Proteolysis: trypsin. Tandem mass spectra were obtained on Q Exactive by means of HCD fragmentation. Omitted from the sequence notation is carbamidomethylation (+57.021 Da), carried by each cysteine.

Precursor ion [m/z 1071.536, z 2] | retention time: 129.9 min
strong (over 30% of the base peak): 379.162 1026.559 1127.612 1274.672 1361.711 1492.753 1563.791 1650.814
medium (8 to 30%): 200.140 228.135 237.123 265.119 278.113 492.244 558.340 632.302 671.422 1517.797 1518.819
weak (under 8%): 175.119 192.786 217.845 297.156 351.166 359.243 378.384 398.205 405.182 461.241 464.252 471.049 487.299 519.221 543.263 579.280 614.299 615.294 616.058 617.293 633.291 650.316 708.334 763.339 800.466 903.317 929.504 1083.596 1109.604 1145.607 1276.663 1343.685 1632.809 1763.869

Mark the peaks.
175.119 y1
200.140 internal NI-28
228.135 internal NI
237.123 a2
265.119 b2
278.113 internal YN
351.166 a3
359.243 y3
379.162 b3
464.252 a4
487.299 y4
492.244 b4
558.340 y5
579.280 b5
632.302 b6-18
633.291 b6-17
650.316 b6
671.422 y6
763.339 b7-18
800.466 y7
929.504 y8
1026.559 y9
1109.604 y10-18
1127.612 y10
1274.672 y11
1343.685 y12-18
1361.711 y12
1492.753 y13
1563.791 y14
1632.809 y15-18
1650.814 y15

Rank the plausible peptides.
TYNISAMSFTPEELAQALR
Match confidence: near certain
Also possible: nothing close

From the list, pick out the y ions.
y1, y3, y4, y5, y6, y7, y8, y9, y10, y11, y12, y13, y14 and y15.